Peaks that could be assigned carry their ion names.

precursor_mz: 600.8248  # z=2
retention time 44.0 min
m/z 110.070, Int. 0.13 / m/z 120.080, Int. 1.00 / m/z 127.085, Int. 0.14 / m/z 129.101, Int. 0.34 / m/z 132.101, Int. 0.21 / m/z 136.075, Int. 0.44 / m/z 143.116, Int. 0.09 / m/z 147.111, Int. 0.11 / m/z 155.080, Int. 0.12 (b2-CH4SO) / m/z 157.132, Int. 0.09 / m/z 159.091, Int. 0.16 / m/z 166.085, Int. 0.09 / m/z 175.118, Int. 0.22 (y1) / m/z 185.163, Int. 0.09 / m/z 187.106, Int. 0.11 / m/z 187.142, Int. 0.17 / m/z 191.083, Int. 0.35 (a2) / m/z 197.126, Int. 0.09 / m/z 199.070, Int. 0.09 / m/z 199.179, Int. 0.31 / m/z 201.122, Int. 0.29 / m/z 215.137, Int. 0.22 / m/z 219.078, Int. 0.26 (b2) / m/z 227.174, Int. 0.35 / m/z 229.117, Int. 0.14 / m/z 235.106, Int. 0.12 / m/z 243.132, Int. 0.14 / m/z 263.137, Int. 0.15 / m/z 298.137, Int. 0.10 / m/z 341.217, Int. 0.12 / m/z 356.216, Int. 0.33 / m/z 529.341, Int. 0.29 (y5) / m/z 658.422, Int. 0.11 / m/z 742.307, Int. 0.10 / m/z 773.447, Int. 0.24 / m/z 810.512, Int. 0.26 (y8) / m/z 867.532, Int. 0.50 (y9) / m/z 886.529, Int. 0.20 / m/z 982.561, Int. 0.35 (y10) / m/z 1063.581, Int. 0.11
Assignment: M[+15.9949]ADGPLAGLLAR (high, 90%)
Precursor mass error: +1.5 ppm
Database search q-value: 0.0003
Neutral mass: 1199.635 Da

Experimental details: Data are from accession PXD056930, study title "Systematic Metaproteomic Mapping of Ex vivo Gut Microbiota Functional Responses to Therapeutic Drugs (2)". The study tests how 312 therapeutic compounds affect the metaproteomes of six ex vivo cultured human gut microbiota, looking at functional redundancy and antimicrobial resistance proteins. This deposit holds two label-free runs from the drug-screen plates. Conditions of this sample: organism: human gut metagenome; material: feces (ex vivo cultured gut microbiota). The protease here was trypsin. Instrument: Orbitrap Exploris 480, HCD.